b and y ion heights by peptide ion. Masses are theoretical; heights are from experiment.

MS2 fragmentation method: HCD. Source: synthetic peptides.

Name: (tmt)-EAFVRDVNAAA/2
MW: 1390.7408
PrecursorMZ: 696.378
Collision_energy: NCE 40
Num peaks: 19
161.092 170 y2
232.129 20 y3
359.213 480 b1
416.748 170 b5++
430.250 370 b2
445.241 20 y5
474.261 679 b6++
523.795 50 b7++
577.318 999 b3
580.817 539 b8++
616.335 230 b9++
651.854 120 b10++
676.387 609 b4
716.369 70 y7
832.488 20 b5
947.515 50 b6
962.505 140 y9
1033.542 360 y10
1160.626 40 b8

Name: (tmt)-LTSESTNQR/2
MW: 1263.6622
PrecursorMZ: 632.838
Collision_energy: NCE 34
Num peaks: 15
175.119 589 y1
303.178 90 y2
343.254 809 b1
417.220 70 y3
444.302 280 b2
531.334 180 b3
605.300 549 y5
660.377 669 b4
734.343 130 y6
747.409 360 b5
821.375 280 y7
848.456 290 b6
922.422 999 y8
962.499 330 b7
1090.558 330 b8

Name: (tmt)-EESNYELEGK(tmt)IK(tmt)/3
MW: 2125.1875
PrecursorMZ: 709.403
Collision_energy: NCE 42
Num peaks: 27
359.213 719 b1
376.276 999 y1
423.812 40 y3++
452.323 420 y4++
488.255 579 b2
489.360 490 y2
516.845 120 y5++
573.387 180 y6++
575.287 320 b3
637.908 80 y7++
689.330 809 b4
719.440 60 y8++
776.461 50 y9++
819.425 210 b10++
846.618 50 y3
852.394 360 b5
875.967 110 b11++
884.498 80 y11++
903.639 290 y4
981.436 599 b6
1032.682 180 y5
1094.520 180 b7
1145.766 140 y6
1223.563 160 b8
1274.808 40 y7
1280.584 80 b9
1437.872 30 y8

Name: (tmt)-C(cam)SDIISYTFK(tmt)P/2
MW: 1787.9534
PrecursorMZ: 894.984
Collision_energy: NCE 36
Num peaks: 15
390.201 72 b1
473.328 247 y2
592.260 618 b3
705.344 237 b4
721.445 134 y4
818.428 268 b5
837.452 999 b10++
884.508 62 y5
905.460 175 b6
971.540 237 y6
1068.523 103 b7
1084.624 62 y7
1169.571 51 b8
1197.708 62 y8
1316.639 51 b9

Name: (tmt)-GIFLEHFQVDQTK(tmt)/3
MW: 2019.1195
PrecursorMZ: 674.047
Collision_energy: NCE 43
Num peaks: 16
287.192 110 b1
376.276 340 y1
400.276 280 b2
463.768 400 b6++
477.323 220 y2
537.303 40 b7++
547.344 539 b3
601.332 40 b8++
605.382 220 y3
660.428 470 b4
720.409 230 y4
789.471 999 b5
819.477 130 y5
926.530 50 b6
947.536 50 y6
1094.604 40 y7

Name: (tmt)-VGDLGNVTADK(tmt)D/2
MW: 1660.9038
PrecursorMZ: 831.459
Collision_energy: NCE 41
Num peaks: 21
329.239 210 b1
386.260 90 b2
491.303 589 y2
501.287 999 b3
606.330 130 y3
614.371 140 b4
671.393 130 b5
677.367 160 y4
764.940 30 b11++
778.414 210 y5
785.435 430 b6
877.483 60 y6
884.504 140 b7
985.552 80 b8
991.526 40 y7
1048.547 90 y8
1056.589 40 b9
1161.631 110 y9
1171.616 170 b10
1276.658 10 y10
1333.680 70 y11

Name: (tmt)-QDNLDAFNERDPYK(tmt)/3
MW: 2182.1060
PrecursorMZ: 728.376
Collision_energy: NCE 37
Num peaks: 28
120.081 190 immonium F
318.700 50 y3++
358.229 210 b1
376.276 519 y1
454.264 150 y5++
473.256 340 b2
518.785 40 y6++
539.339 120 y2
575.806 20 y7++
587.299 210 b3
636.392 999 y3
649.341 20 y8++
684.859 639 y9++
700.383 110 b4
716.855 50 b10++
742.373 40 y10++
751.419 150 y4
774.368 370 b11++
815.410 669 b5
855.936 180 y12++
886.447 280 b6
904.426 30 b13++
913.450 170 y13++
1033.515 90 b7
1147.558 50 b8
1276.601 30 b9
1297.674 60 y8
1368.711 30 y9

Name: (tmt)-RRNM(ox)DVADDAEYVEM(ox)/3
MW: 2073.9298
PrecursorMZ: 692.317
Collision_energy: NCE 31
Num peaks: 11
166.053 689 y1
295.096 258 y2
394.164 86 y3
459.742 86 b5++
557.228 17 y4
602.309 276 b8++
695.341 86 b10++
759.862 999 b11++
841.394 844 b12++
890.928 327 b13++
955.449 258 b14++

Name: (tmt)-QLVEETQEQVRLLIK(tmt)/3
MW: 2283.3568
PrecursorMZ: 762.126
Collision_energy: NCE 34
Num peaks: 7
358.229 999 b1
376.276 500 y1
471.313 500 b2
549.882 500 y7++
728.956 500 y10++
907.533 500 y13++
964.075 500 y14++

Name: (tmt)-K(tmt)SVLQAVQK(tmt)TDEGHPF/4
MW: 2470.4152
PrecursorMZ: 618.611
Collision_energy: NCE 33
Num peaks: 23
166.086 77 y1
263.139 999 y2
294.218 31 b1++
337.734 31 b2++
387.268 108 b3++
443.810 92 b4++
507.839 154 b5++
543.358 184 b6++
557.369 77 b9+++
586.262 15 y5
591.052 46 b10+++
592.892 108 b7++
629.394 323 b11+++
656.921 46 b8++
672.408 184 b12+++
691.415 507 b13+++
737.102 261 b14+++
835.550 15 b9++
886.613 15 b4
943.588 31 b11++
1008.109 15 b12++
1036.620 123 b13++
1085.708 15 b6

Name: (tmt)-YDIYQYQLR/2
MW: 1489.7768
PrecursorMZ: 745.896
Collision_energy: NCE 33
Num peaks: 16
175.119 629 y1
288.203 70 y2
393.234 260 b1
416.262 60 y3
508.260 999 b2
579.325 110 y4
621.345 450 b3
707.383 100 y5
784.408 350 b4
870.447 200 y6
912.466 480 b5
983.531 490 y7
1075.530 170 b6
1098.558 210 y8
1203.588 140 b7
1316.672 60 b8